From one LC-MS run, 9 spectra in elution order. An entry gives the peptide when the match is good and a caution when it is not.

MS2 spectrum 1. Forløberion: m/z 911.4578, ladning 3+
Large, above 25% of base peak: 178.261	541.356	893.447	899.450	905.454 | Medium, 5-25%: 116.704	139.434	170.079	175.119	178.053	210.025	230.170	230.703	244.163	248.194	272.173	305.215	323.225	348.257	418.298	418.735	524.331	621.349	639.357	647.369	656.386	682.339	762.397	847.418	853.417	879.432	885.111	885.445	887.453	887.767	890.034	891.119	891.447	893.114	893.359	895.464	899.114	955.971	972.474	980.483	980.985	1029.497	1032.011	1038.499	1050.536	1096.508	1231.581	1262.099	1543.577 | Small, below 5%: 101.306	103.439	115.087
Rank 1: (+304.21)-LGGDDEERESSLRPDDDRIPR as its M+1 isotope, fairly high, 90%
Source protein: Eukaryotic translation initiation factor 3 subunit A (Eif3a, P23116)
Ions assigned: y1 at 175.119 | y2 at 272.173 | y4 at 541.356 | y5 at 656.386 | b1 at 418.298 | b4 at 647.369 | b5 at 762.397 | b6 at 891.447 | b15++ at 980.985 | b16++ at 1038.499 | y4-NH3 at 524.331 | y5-NH3 at 639.357 | b15-NH3++ at 972.474 | b16-H2O++ at 1029.497 | prec-NH3+++ at 905.454 | whole tag at 305.215

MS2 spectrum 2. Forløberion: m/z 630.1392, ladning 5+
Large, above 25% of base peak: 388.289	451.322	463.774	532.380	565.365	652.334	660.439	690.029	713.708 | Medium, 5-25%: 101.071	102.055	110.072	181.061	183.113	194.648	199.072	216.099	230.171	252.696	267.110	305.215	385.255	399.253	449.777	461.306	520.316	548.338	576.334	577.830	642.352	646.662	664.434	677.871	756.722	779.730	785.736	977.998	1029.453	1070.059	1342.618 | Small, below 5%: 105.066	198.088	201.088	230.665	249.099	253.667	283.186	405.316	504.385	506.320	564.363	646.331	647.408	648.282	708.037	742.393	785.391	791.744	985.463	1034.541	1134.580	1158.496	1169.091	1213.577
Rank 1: (+304.21)-KVQHELDEAEERADIAESQVNK(+304.21), low, 55% / K(+304.21)VQHELDEAEERADIAESQVNK(+304.21), low, 40%
The peaks do not settle the modification site.
Ions assigned (first sequence): y1 at 451.322 | y2 at 565.365 | y2++ at 283.186 | y3 at 664.434 | b2 at 532.380 | b3 at 660.439 | b4++ at 399.253 | b5++ at 463.774 | b6++ at 520.316 | b7++ at 577.830 | b8++ at 642.352 | b9++ at 677.871 | b10++ at 742.393 | b14++ at 977.998 | b14+++ at 652.334 | b15++ at 1034.541 | b15+++ at 690.029 | b16++ at 1070.059 | b16+++ at 713.708 | b17++ at 1134.580 | b17+++ at 756.722 | b18+++ at 785.736 | y2-NH3 at 548.338 | y3-NH3 at 647.408 | b18-H2O++ at 1169.091 | a1 at 405.316 | a2 at 504.385 | int. SQ-H2O at 198.088 | int. EA at 201.088 | int. SQ at 216.099 | int. HE-H2O at 249.099 | int. HE at 267.110 | immonium Q at 101.071 | immonium E at 102.055 | immonium H at 110.072 | whole tag at 305.215

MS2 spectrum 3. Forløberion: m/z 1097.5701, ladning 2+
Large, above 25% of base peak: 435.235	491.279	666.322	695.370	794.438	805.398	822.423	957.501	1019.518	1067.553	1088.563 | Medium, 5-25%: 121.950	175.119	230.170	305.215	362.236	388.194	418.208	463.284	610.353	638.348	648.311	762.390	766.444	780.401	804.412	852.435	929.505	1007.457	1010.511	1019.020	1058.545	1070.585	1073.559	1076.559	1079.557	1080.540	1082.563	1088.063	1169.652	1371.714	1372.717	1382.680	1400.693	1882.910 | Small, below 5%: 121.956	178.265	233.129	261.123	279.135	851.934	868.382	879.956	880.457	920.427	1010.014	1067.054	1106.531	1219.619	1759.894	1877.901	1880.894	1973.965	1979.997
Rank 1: (+304.21)-GEFGVYLVSDGSSRPYR as its M+1 isotope, high, 99%
Source protein: NADH dehydrogenase [ubiquinone] iron-sulfur protein 2, mitochondrial (Ndufs2, Q91WD5)
Ions assigned: y1 at 175.119 | y3 at 435.235 | y7 at 822.423 | y15++ at 851.934 | b1 at 362.236 | b2 at 491.279 | b3 at 638.348 | b4 at 695.370 | b5 at 794.438 | b6 at 957.501 | b7 at 1070.585 | b8 at 1169.652 | b10 at 1371.714 | b14++ at 879.956 | b16++ at 1010.014 | y3-NH3 at 418.208 | y7-H2O at 804.412 | y7-NH3 at 805.398 | y8-NH3 at 920.427 | y9-NH3 at 1007.457 | y10-NH3 at 1106.531 | y11-NH3 at 1219.619 | y12-NH3 at 1382.680 | a2 at 463.284 | a3 at 610.353 | a5 at 766.444 | a6 at 929.505 | prec-H2O++ at 1088.063 | prec-NH3++ at 1088.563 | int. PY-CO at 233.129 | int. PY at 261.123 | int. GSSR at 388.194 | whole tag at 305.215 | y15++ isotope at 852.435 | b14++ isotope at 880.457 | b16++ isotope at 1010.511 | b10 isotope at 1372.717

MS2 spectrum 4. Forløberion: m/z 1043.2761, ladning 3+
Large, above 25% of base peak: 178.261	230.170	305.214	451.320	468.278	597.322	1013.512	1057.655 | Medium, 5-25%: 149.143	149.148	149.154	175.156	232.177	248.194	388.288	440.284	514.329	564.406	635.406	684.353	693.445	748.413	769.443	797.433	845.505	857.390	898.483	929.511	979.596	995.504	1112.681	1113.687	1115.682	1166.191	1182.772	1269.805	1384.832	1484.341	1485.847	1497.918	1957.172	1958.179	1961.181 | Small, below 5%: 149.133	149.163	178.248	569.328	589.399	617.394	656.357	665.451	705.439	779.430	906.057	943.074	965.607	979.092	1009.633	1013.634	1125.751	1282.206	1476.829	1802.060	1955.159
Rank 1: (+304.21)-YESLTDPSK(+304.21)LDSGK(+304.21)ELK(+304.21) as its M+1 isotope, high, 99%
Source protein: Heat shock protein HSP 90-beta (Hsp90ab1, P11499)
Ions assigned: y1 at 451.320 | y2 at 564.406 | y3 at 693.445 | y4 at 1125.751 | y5 at 1182.772 | y6 at 1269.805 | y6++ at 635.406 | y7 at 1384.832 | y8 at 1497.918 | y9++ at 965.607 | y11++ at 1057.655 | b1 at 468.278 | b2 at 597.322 | b3 at 684.353 | b4 at 797.433 | b5 at 898.483 | b6 at 1013.512 | b11++ at 929.511 | b15++ at 1282.206 | b4-H2O at 779.430 | b6-H2O at 995.504 | a1 at 440.284 | a2 at 569.328 | a3 at 656.357 | a4 at 769.443 | int. PSK(+304.21) at 617.394 | int. PSK(+304.21)LD at 845.505 | whole tag at 305.214

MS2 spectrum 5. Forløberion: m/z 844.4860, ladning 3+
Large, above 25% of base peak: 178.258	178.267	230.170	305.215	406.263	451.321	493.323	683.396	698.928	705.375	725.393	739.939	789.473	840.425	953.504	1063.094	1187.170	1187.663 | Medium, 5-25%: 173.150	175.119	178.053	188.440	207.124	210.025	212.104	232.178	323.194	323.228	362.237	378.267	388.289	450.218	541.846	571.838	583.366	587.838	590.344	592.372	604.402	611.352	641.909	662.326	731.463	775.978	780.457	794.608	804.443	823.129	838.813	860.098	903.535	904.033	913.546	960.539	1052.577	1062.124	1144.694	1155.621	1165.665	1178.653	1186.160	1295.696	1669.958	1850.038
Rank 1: (+304.21)-TPSDVK(+304.21)ELVLDNC(+57.02)K(+304.21) as its M+1 isotope, high, 99%
Source protein: Acidic leucine-rich nuclear phosphoprotein 32 family member A (Anp32a, O35381)
Ions assigned: y1 at 451.321 | y2 at 611.352 | y3 at 725.393 | y4 at 840.425 | y5 at 953.504 | y6 at 1052.577 | y7 at 1165.665 | y10++ at 913.546 | y13++ at 1063.094 | b1 at 406.263 | b3 at 590.344 | b4 at 705.375 | b5 at 804.443 | b7++ at 683.396 | b8++ at 739.939 | b9++ at 789.473 | b11++ at 903.535 | b12++ at 960.539 | a1 at 378.267 | whole tag at 305.215 | b11++ isotope at 904.033

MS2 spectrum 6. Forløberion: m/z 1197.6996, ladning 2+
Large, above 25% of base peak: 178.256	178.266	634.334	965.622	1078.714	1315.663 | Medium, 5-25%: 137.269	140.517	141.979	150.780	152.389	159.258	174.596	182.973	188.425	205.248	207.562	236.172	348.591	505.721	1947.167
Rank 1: (+304.21)-VEK(+304.21)IPGGIIEDSC(+57.02)VLR as its M+1 isotope, low, 60%
Ions assigned: y5 at 634.334 | y12 at 1315.663 | b3 at 965.622 | b4 at 1078.714

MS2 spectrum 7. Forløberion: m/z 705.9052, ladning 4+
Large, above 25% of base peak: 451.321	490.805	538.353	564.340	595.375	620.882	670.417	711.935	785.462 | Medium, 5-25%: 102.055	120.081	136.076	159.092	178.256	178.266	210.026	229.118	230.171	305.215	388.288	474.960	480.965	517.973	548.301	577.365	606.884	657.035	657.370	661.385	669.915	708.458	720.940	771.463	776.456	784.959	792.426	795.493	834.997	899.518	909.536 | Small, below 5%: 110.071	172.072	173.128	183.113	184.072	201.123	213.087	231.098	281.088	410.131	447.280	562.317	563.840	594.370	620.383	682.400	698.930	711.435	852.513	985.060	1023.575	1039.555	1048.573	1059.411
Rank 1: (+304.21)-K(+304.21)GADFLVTEVENGGSLGSK(+304.21), high, 99%
Source protein: Pyruvate kinase PKM (Pkm, P52480)
Ions assigned: y1 at 451.321 | y2 at 538.353 | y3 at 595.375 | y4 at 708.458 | y5 at 795.493 | y6 at 852.513 | y7 at 909.536 | y8 at 1023.575 | b4++ at 490.805 | b5++ at 564.340 | b6++ at 620.882 | b7++ at 670.417 | b8++ at 720.940 | b9++ at 785.462 | b10++ at 834.997 | b11++ at 899.518 | y3-H2O at 577.365 | b8-H2O++ at 711.935 | b9-H2O++ at 776.456 | b15-NH3++ at 1048.573 | int. NG at 172.072 | int. VT-CO at 173.128 | int. VT-H2O at 183.113 | int. VT at 201.123 | int. TE-H2O at 213.087 | int. EV at 229.118 | int. TE at 231.098 | immonium E at 102.055 | immonium F at 120.081 | whole tag at 305.215

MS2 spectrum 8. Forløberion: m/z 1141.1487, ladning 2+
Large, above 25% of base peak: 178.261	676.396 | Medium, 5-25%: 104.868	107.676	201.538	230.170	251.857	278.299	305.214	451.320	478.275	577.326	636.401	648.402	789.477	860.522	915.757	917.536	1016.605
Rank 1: (+304.21)-GTNVIAGVWLEEAGQK(+304.21) as its M+1 isotope, high, 99%
Source protein: Plectin (Plec, Q9QXS1)
Ions assigned: y1 at 451.320 | y3 at 636.401 | b3 at 577.326 | b4 at 676.396 | b5 at 789.477 | b6 at 860.522 | b7 at 917.536 | b8 at 1016.605 | a4 at 648.402 | whole tag at 305.214

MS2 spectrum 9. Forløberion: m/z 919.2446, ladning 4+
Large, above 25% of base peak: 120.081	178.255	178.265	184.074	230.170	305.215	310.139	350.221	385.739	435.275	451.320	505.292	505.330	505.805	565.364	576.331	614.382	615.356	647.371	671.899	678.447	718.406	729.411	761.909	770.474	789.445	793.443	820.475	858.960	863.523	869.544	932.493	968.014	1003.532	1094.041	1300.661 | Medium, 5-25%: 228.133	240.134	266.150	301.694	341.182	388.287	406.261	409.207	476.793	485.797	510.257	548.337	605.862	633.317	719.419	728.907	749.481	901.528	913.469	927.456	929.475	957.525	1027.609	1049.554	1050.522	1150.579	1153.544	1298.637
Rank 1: (+304.21)-TVPPAVTGVTFLSGGQSEEEASINLNAINK(+304.21) plus a sodium ion in place of a proton (+21.982 Da), site not determined, low, 40%
Ions assigned: y1 at 451.320 | y2 at 565.364 | y3 at 678.447 | y4 at 749.481 | y5 at 863.523 | y14++ at 929.475 | y17++ at 1050.522 | y18++ at 1094.041 | y19++ at 1150.579 | b1 at 406.261 | b2 at 505.330 | b5 at 770.474 | b6 at 869.544 | b8 at 1027.609 | y2-NH3 at 548.337 | int. PPA at 266.150 | immonium F at 120.081 | whole tag at 305.215

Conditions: The material is from Mus musculus. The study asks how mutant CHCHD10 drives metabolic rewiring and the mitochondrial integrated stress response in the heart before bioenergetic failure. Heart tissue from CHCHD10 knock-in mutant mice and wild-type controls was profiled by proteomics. Conditions of this sample: material: heart. The protein sample was treated with trypsin for digestion. Run on Orbitrap Fusion Lumos, fragmented with HCD.